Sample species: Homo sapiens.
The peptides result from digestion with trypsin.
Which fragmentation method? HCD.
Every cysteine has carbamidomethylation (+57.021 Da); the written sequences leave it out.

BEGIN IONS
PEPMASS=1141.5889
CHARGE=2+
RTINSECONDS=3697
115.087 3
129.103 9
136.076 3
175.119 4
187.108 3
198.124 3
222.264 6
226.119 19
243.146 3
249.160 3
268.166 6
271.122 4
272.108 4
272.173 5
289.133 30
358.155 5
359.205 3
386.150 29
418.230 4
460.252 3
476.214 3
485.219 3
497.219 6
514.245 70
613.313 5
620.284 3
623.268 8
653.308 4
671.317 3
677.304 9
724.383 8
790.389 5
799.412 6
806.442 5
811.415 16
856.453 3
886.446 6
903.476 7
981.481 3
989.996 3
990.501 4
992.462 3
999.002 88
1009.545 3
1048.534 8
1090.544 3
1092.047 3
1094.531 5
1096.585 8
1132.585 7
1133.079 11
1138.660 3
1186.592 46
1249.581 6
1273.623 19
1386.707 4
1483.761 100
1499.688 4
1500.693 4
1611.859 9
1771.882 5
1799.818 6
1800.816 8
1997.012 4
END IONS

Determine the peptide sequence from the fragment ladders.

A neutral mass of 2281.163 Da follows from the precursor at m/z 1141.5889 with charge 2+.

Reading from the C-terminal end, the y series starts at water plus a proton (19.018):
y1 175.119: +156.101 = R
y2 272.173: +97.054 = P
y3 359.205: +87.032 = S
y4 460.252: +101.047 = T
y5 620.284: +160.032 = C(+57.02)
y6 677.304: +57.020 = G
y7 790.389: +113.085 = L/I
y8 903.476: +113.087 = L/I
y 1186.592: +283.116 = a gap that fits P + W (order open)
y 1273.623: +87.031 = S
y 1386.707: +113.084 = L/I
y 1483.761: +97.054 = P
y 1611.859: +128.098 = K
y 1771.882: +160.023 = C(+57.02)
y 1997.012: +225.130 = a gap that fits K + P, or P + Q (order open)
Step from the last y ion to MH+: 285.16 = a gap that fits E + R, or V + W (order open)

With a proton (1.007) as the starting point, the b ladder from the N-terminus reads:
b2 187.108: +186.101 = a gap that fits S + V (order open)
b 671.317: +484.209 = an unread stretch
b 799.412: +128.095 = K
b 1009.545: +210.133 = a gap that fits L/I + P (order open)
b 1096.585: +87.040 = S

Joining the ladders at b 187.108 and y 1997.012: 99.06 = V

That gives [186.101 Da]V[225.130 Da]CKPLS[283.116 Da]LLGCTSPR; these steps do not settle the rest. Any L could be I.

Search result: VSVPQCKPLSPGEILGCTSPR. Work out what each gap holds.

VS weighs 186.100, for the gap of 186.101.
PQ weighs 225.111, for the gap of 225.130.
PGE weighs 283.117, for the gap of 283.116.
Total: 2281.156 Da calculated, 2281.163 Da from the precursor.

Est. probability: 0.99
Marked peaks: 175.119 y(1) | 272.173 y(2) | 359.205 y(3) | 460.252 y(4) | 620.284 y(5) | 677.304 y(6) | 790.389 y(7) | 903.476 y(8) | 1186.592 y(11) | 1273.623 y(12) | 1386.707 y(13) | 1483.761 y(14) | 1611.859 y(15) | 1771.882 y(16) | 886.446 y(16)++ | 1997.012 y(18) | 999.002 y(18)++ | 1048.534 y(19)++ | 1092.047 y(20)++ | 187.108 b(2) | 671.317 b(6) | 799.412 b(7) | 1009.545 b(9) | 1096.585 b(10) | 989.996 y(18)-H2O++ | 268.166 b(3)-H2O | 653.308 b(6)-H2O | 1132.585 parent-H2O++ | 1133.079 parent-NH3++ | 198.124 int PQ-CO | 226.119 int PQ | 289.133 int CK | 386.150 int PQC | 485.219 int VPQC | 514.245 int PQCK | 724.383 int PQCKPL | 990.501 y(18)-H2O++ iso1